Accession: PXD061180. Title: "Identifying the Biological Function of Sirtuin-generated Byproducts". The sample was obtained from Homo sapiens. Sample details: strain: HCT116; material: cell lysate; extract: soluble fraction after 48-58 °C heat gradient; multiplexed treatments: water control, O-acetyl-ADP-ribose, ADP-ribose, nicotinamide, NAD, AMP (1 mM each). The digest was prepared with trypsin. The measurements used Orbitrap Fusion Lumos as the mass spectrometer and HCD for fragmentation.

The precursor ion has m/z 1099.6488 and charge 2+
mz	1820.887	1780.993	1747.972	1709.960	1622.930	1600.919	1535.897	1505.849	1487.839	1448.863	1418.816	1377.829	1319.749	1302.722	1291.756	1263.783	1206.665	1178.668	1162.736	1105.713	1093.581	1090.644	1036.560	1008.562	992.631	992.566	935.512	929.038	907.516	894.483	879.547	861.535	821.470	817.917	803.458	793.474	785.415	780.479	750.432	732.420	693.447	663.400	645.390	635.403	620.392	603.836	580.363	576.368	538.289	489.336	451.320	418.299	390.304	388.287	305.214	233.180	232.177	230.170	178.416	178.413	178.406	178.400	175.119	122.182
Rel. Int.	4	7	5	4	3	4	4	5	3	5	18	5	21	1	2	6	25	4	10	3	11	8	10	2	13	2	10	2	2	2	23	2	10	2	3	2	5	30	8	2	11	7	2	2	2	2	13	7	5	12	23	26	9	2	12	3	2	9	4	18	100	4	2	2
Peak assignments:
tag ion: 305.214
a1: 390.304
b1: 418.299
y1: 451.320
b2: 489.336
b3: 576.368
y2: 580.363
a4: 635.403
b4-H2O: 645.390
b4: 663.400
y3: 693.447
b5-H2O: 732.420
b5: 750.432
y4: 780.479
a6: 793.474
b6-H2O: 803.458
b6: 821.470
y5-H2O: 861.535
y5: 879.547
a7: 907.516
b7: 935.512
y6: 992.631
a8: 1008.562
b8: 1036.560
p-H2O++: 1090.644
b9: 1093.581
y7: 1105.713
y8: 1162.736
a10: 1178.668
b10: 1206.665
y9: 1263.783
a11: 1291.756
b11-NH3: 1302.722
b11: 1319.749
y10: 1377.829
b12: 1418.816
y11: 1448.863
b13-H2O: 1487.839
b13: 1505.849
y12: 1535.897
b14-H2O: 1600.919
y13: 1622.930
y14: 1709.960
b15: 1747.972
y15: 1780.993
Proposed peptide: (tmtpro)-IASSSANTGLIVSLEK(tmtpro) (confident)
PTMs: a TMTpro tag on the N-terminus and a TMTpro tag on K16
Calculated mass: 2197.2815 Da
Intensity explained: 70%
Cleavages seen: 15 of 15
Protein: Ragulator complex protein LAMTOR3 (LAMTOR3, Q9UHA4)
Organism: Homo sapiens
Observed mass: 2197.283 Da
Peptide ends: one end was not made by the enzyme